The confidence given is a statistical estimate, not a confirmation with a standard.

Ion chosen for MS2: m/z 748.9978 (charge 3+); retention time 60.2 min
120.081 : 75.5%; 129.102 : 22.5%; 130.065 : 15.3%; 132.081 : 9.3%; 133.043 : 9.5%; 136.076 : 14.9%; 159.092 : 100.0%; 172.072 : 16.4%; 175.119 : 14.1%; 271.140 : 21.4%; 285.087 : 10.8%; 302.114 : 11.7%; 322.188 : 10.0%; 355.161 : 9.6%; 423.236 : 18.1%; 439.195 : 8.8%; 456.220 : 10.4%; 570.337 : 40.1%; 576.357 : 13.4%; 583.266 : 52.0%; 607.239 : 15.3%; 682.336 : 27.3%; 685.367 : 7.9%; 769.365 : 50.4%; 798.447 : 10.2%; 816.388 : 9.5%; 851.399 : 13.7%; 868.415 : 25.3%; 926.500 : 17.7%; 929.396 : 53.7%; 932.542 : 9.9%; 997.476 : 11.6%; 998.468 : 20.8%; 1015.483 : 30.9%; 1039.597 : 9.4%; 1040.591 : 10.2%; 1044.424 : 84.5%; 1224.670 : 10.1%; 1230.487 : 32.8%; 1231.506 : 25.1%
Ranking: {"QAKPAADEGFWDC[Carbamidomethyl]SVC[Carbamidomethyl]TFR": "99%"}
Elemental formula: C97H141N27O31S2; Calculated mass: 2243.9728 Da; Error: -0.6 ppm; Matched intensity: 62%; Taxon: Homo sapiens; Order not fixed by the main ion series: Q1-G9
Fragment assignments: immonium F = 120.081, immonium C(cam) = 133.043, immonium W = 159.092, y1 = 175.119, int. WD = 302.114, y2 = 322.188, int. PAAD = 355.161, y3 = 423.236, y4 = 583.266, y9-NH3^2 = 607.239, y5 = 682.336, y6 = 769.365, b9 = 868.415, y7 = 929.396, b10-H2O = 997.476, b10 = 1015.483, y8 = 1044.424
Probably mixed in: NGVNALQLDPALNR, charge 2, m/z 747.91; its peaks: b2 = 172.072, b3 = 271.140, b5 = 456.220, y5 = 570.337, y6 = 685.367, y7 = 798.447, y8 = 926.500, y11 = 1224.670

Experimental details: The specimen is from Homo sapiens. Conditions of this sample: extract: whole proteome; method: triplex SILAC (light/medium/heavy), basic reversed-phase fractionation, Q Exactive; silac mix: light DMSO, medium lenalidomide 1 uM, heavy lenalidomide 10 uM; fraction: 03. Digestion was done with trypsin. Acquired with HCD fragmentation.